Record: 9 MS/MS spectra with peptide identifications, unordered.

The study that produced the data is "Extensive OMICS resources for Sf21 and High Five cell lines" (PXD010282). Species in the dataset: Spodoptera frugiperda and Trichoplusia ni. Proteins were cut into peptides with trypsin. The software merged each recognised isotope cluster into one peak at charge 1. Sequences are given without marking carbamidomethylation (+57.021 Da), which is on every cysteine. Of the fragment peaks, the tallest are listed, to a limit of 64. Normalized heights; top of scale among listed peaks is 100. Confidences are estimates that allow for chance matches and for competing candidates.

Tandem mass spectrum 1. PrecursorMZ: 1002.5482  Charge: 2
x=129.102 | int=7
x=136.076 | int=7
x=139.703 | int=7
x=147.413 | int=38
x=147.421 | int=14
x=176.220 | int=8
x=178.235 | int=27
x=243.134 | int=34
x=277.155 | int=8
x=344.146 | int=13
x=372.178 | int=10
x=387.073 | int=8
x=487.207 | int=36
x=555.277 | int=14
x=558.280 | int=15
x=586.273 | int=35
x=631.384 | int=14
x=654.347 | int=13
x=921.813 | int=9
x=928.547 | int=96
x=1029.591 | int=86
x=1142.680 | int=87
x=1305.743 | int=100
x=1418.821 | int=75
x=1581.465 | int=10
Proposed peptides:
- LEEDVLYLTPTVEQVKK | 0.99
Mods: none
Mass error: -0.4 ppm
From protein: Cytochrome b-c1 complex subunit 7 (LOC113502006, A0A7E5WG99)
Labelled peaks: y1-H2O (129.102), immonium Y (136.076), b2 (243.134), internal LY (277.155), internal EDV (344.146), b3 (372.178), b4 (487.207), internal PTVEQ (555.277), a5 (558.280), b5 (586.273), y5 (631.384), internal PTVEQV (654.347), y8 (928.547), y9 (1029.591), y10 (1142.680), y11 (1305.743), y12 (1418.821)

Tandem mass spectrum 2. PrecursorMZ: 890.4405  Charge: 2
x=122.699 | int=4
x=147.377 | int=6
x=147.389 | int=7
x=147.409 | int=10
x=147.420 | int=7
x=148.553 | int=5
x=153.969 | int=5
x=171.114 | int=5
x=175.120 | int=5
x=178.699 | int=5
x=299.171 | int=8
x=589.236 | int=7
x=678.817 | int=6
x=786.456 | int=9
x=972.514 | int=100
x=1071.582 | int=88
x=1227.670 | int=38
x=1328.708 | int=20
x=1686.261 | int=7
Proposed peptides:
- GFSCTGVVGEDVVQGLR | 0.90
Mods: only the fixed ones
Mass error: +2.4 ppm
From protein: Phosphotransferase (LOC113497947, A0A7E5VZ12)
Labelled peaks: internal GL (171.114), y1 (175.120), internal QGL (299.171), y7 (786.456), y9 (972.514), y10 (1071.582), y12 (1227.670), y13 (1328.708)

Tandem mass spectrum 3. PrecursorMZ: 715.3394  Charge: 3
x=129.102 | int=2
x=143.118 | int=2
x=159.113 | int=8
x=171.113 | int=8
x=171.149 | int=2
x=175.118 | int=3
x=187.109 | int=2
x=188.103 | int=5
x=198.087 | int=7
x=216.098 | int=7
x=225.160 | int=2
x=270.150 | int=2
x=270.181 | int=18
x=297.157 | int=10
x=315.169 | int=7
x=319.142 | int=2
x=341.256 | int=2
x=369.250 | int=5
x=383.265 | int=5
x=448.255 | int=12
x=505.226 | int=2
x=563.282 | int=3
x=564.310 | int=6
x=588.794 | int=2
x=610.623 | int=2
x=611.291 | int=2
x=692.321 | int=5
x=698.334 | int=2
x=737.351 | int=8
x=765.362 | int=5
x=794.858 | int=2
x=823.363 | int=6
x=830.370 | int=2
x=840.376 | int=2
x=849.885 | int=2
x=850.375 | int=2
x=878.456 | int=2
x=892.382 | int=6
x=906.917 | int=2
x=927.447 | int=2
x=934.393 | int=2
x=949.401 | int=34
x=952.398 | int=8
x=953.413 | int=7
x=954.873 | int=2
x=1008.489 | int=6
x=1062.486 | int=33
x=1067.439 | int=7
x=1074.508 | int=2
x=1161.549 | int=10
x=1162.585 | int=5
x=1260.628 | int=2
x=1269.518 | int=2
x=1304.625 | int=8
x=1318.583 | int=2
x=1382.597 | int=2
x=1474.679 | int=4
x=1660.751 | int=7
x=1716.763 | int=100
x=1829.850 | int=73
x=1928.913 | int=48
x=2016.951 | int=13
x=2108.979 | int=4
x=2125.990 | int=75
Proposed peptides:
- QSVLGADRLHDEMEDVSSR | 0.99
Mods: none
Mass error: -0.0 ppm
From protein: Uncharacterized protein LOC113494126 isoform X1 (LOC113494126, A0A7E5VIJ3)
Labelled peaks: internal LG-CO (143.118), internal SV-CO (159.113), internal LG (171.113), y1 (175.118), internal SV (187.109), a2 (188.103), b2-H2O (198.087), b2 (216.098), internal VLG (270.181), b3-H2O (297.157), b3 (315.169), y4 (448.255), y5 (563.282), y16^3 (610.623), y6 (692.321), y12^2 (737.351), y13^2 (794.858), y7 (823.363), y14^2 (830.370), b15-NH3^2 (840.376), y15-H2O^2 (849.885), y15-NH3^2 (850.375), y16-NH3^2 (906.917), y8-H2O (934.393), y8 (952.398), y18^2 (1008.489), y9 (1067.439), b12-NH3 (1304.625), y15 (1716.763), y16 (1829.850), y17 (1928.913)

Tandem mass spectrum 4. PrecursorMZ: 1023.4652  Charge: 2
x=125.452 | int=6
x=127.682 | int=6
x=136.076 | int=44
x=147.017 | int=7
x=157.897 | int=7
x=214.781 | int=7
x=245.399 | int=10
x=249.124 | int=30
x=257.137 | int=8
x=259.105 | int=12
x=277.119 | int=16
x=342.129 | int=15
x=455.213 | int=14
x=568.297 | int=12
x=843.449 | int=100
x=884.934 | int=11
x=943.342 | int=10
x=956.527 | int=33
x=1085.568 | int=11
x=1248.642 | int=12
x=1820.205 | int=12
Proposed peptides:
- EFYDDQYELPDELLEK | 0.90
Mods: none
Mass error: +0.3 ppm
From protein: Uncharacterized protein LOC113504943 isoform X1 (LOC113504943, A0A7E5WRJ9)
Labelled peaks: immonium Y (136.076), a2 (249.124), b2 (277.119), internal PDE (342.129), internal ELPD (455.213), internal PDELL (568.297), y7 (843.449), b7-H2O (943.342), y8 (956.527), y9 (1085.568), y10 (1248.642)

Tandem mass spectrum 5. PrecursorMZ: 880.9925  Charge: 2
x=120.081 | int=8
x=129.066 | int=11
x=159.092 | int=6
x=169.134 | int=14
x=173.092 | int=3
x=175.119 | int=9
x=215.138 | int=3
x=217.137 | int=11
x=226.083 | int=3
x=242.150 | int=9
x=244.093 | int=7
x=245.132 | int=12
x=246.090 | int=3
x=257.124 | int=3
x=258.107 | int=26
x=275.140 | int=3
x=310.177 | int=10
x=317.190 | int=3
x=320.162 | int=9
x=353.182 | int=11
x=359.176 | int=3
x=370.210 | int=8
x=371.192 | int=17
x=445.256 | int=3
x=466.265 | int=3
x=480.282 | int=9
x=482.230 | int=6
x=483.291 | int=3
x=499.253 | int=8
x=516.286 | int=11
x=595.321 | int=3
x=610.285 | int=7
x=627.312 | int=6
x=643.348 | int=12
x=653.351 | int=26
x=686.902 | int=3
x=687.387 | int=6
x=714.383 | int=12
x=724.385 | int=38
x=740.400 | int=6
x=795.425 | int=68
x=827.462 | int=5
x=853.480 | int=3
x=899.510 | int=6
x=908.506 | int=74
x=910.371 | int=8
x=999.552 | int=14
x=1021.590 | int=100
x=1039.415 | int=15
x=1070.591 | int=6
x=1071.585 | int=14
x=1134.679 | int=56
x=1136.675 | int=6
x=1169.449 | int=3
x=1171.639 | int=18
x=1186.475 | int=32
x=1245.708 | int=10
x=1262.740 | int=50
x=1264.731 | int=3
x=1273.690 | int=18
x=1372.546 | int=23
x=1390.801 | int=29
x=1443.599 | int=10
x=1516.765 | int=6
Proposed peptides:
- GAELQQLLLAAHAQAAR | 0.99
Mods: none
Mass error: +0.6 ppm
From protein: Rho guanine nucleotide exchange factor 1-like isoform X1 (LOC113497288, A0A7E5VW62)
Labelled peaks: b2 (129.066), y1 (175.119), internal LQ (242.150), internal QQ (257.124), b3 (258.107), y3 (317.190), b4-H2O (353.182), internal LQQ (370.210), b4 (371.192), y4 (445.256), b5-NH3 (482.230), internal LQQL (483.291), b5 (499.253), y5 (516.286), b6-NH3 (610.285), b6 (627.312), y6 (653.351), y13-NH3^2 (687.387), b14-NH3^2 (714.383), y7 (724.385), b7 (740.400), y8 (795.425), b8 (853.480), y9 (908.506), y10 (1021.590), y11 (1134.679), b12 (1245.708), y12 (1262.740), y13 (1390.801)

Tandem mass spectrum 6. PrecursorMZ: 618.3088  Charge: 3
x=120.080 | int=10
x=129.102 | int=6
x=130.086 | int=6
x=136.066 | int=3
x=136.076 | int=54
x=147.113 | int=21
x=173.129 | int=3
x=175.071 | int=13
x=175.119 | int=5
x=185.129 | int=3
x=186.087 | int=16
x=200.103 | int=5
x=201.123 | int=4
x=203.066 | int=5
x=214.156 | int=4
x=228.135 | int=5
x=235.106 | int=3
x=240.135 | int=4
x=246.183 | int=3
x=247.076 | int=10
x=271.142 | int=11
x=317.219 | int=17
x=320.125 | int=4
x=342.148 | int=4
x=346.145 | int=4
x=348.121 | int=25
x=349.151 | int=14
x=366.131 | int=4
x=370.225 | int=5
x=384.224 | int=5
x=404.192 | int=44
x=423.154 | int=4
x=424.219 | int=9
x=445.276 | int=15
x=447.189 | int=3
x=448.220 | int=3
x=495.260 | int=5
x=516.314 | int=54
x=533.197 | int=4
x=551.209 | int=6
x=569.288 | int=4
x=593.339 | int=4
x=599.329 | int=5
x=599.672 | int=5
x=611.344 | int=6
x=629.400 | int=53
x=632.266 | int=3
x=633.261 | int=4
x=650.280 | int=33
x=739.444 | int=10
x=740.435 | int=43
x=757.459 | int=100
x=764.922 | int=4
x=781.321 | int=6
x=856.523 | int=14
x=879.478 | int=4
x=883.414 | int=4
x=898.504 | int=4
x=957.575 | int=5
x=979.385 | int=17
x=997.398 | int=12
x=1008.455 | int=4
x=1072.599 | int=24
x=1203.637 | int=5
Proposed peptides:
- DSYGQVMDTVQLAQAVK | 0.99
Mods: none
Mass error: +0.5 ppm
Labelled peaks: y1-H2O (129.102), y1-NH3 (130.086), immonium Y (136.076), y1 (147.113), internal TV-CO (173.129), a2 (175.071), internal LA (185.129), internal GQ (186.087), internal AQ (200.103), internal TV (201.123), b2 (203.066), internal QV (228.135), y2 (246.183), internal MD (247.076), internal AQA (271.142), y3 (317.219), internal VMD (346.145), b3-H2O (348.121), internal YGQ (349.151), b3 (366.131), internal LAQA (384.224), b4 (423.154), y4 (445.276), internal VMDT (447.189), internal YGQV (448.220), y5 (516.314), b5-H2O (533.197), b5 (551.209), y6 (629.400), b6-H2O (632.266), b6-NH3 (633.261), b6 (650.280), y7-NH3 (740.435), y7 (757.459), b7 (781.321), y8 (856.523), y9 (957.575), b9-H2O (979.385), b9 (997.398), y10 (1072.599), y11 (1203.637)

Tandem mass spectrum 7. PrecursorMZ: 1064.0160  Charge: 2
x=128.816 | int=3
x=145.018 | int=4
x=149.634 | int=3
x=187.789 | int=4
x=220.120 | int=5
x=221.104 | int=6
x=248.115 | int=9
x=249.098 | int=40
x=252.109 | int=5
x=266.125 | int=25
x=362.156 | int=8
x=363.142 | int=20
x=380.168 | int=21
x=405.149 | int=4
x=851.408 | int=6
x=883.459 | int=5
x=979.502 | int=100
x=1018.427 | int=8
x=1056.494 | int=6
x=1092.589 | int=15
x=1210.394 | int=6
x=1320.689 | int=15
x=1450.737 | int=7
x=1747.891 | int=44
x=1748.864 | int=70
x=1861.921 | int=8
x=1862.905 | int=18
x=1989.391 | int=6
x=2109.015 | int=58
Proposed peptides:
- QHNPSNEEVIPWETYRK | 0.90
Mods: none
Mass error: -0.3 ppm
From protein: Reticulocalbin-3 (LOC113508566, A0A7E5X2Q6)
Labelled peaks: b2-H2O (248.115), b2-NH3 (249.098), internal HN (252.109), b2 (266.125), b3-H2O (362.156), b3-NH3 (363.142), b3 (380.168), y7 (979.502), b9-NH3 (1018.427), y8 (1092.589), y10 (1320.689), y14 (1747.891), y15 (1861.921)

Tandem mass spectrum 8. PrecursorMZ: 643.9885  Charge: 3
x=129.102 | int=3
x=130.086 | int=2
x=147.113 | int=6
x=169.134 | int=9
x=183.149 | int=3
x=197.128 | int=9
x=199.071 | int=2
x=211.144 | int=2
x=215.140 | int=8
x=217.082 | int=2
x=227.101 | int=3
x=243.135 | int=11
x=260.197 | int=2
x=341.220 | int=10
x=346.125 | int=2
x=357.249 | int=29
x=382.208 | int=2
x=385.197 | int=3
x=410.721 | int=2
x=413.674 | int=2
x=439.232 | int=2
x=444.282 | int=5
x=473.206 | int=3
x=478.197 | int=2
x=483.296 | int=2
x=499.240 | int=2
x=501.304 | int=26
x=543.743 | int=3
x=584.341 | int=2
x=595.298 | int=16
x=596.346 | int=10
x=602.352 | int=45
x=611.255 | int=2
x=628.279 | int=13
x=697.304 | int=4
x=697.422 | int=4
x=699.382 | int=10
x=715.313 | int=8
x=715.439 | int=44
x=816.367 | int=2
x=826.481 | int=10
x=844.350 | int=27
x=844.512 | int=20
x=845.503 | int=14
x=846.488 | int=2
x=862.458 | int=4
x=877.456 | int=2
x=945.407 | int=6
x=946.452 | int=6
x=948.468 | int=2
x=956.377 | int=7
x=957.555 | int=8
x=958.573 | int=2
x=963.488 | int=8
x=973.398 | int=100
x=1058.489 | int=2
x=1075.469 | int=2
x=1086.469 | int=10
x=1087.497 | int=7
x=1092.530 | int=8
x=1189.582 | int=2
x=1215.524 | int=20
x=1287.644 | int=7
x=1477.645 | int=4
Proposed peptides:
- NNRNESEELELTGSPLK | 0.99
Mods: none
Mass error: -0.1 ppm
From protein: Protein zwilch (LOC113496621, A0A7E5VTM9)
Labelled peaks: y1-H2O (129.102), y1-NH3 (130.086), y1 (147.113), internal PL-CO (183.149), internal LT-H2O (197.128), internal ES-H2O (199.071), internal PL (211.144), internal LT (215.140), internal ES (217.082), internal EL (243.135), y2 (260.197), internal ESE (346.125), y3 (357.249), b3 (385.197), b7-H2O^2 (413.674), y4 (444.282), b8-H2O^2 (478.197), y5-H2O (483.296), b4 (499.240), y5 (501.304), b9^2 (543.743), y6-H2O (584.341), y6 (602.352), b5-NH3 (611.255), b5 (628.279), b6-H2O (697.304), y7-H2O (697.422), b6 (715.313), y7 (715.439), b7 (844.350), a8 (945.407), b8-NH3 (956.377), y9 (957.555), b8 (973.398), a9 (1058.489), b9 (1086.469), b10 (1215.524)

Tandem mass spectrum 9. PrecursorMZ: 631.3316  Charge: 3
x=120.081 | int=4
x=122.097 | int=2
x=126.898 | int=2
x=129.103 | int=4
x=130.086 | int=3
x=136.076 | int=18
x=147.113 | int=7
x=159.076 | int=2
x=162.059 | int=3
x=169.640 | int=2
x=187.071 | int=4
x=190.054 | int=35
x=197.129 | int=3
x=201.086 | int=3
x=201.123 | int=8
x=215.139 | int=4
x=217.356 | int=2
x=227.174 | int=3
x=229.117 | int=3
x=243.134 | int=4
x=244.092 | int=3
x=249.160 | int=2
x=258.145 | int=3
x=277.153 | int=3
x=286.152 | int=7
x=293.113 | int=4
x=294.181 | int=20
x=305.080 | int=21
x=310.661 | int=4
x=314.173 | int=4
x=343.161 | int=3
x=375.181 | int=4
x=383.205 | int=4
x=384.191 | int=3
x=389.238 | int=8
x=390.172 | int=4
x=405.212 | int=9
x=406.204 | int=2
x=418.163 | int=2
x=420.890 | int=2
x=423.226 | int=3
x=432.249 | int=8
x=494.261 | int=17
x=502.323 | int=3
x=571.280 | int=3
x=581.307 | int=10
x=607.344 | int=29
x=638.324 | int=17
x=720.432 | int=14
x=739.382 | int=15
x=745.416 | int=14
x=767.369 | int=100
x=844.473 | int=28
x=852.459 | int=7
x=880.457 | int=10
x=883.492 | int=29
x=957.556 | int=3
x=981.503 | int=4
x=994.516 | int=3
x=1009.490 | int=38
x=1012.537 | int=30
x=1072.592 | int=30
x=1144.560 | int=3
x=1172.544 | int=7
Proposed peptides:
- REPPTGEIEYLLAEFK | 0.99
Mods: none
Mass error: +0.1 ppm
Labelled peaks: immonium F (120.081), y1-H2O (129.103), y1-NH3 (130.086), immonium Y (136.076), y1 (147.113), internal TG (159.076), internal GE (187.071), internal AE (201.086), internal EI-CO (215.139), internal LL (227.174), internal EI (243.134), y2-NH3 (277.153), b2 (286.152), internal EY (293.113), y2 (294.181), b6-H2O^2 (310.661), internal LAE (314.173), b7-H2O^2 (375.181), b3 (383.205), b7^2 (384.191), y3-H2O (405.212), y3-NH3 (406.204), y3 (423.226), y4 (494.261), b5 (581.307), y5 (607.344), b6 (638.324), y6 (720.432), b7 (767.369), a8 (852.459), b8 (880.457), y7 (883.492), a9 (981.503), y8-H2O (994.516), b9 (1009.490), y8 (1012.537), a10 (1144.560), b10 (1172.544)